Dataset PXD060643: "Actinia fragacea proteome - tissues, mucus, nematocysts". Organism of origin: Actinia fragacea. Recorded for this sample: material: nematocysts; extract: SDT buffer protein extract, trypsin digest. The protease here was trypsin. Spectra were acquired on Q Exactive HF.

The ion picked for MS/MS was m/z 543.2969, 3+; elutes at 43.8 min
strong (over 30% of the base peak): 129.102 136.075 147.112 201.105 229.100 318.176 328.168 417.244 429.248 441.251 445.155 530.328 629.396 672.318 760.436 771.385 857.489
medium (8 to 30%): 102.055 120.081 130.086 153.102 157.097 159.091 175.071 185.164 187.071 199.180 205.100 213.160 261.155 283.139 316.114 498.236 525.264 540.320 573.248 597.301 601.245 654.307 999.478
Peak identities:
y_1 +K	147.112
y_2 +N	261.155
y_3 +G	318.176
y_4 +V	417.244
y_5 +L	530.328
y_6 +V	629.396
y_7 +M	760.436
y_8 +P	857.489
y_8++	429.248
b_6	672.318
b_7 +V	771.385
b_9 +PM	999.478
y_1-H2O	129.102
y_1-NH3	130.086
b_5-H2O	525.264
b_6-H2O	654.307
VG internal	157.097
VL-CO internal	185.164
DA internal	187.071
PM-CO internal	201.105
VL internal	213.160
PM internal	229.100
DAE internal	316.114
VPM internal	328.168
PMVL internal	441.251
DAEE internal	445.155
PMVLV internal	540.320
imm(E)	102.055
Possible identities:
1. VKDAEEVPMVLVGNK	0.99
Elemental formula: C71H122N18O23S | Calculated mass: 1626.8651 Da | Error: +2.3 ppm | Intensity explained: 85% | Bonds covered: 9 of 14 | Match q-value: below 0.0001 | Order not shown by the fragments: V1-E6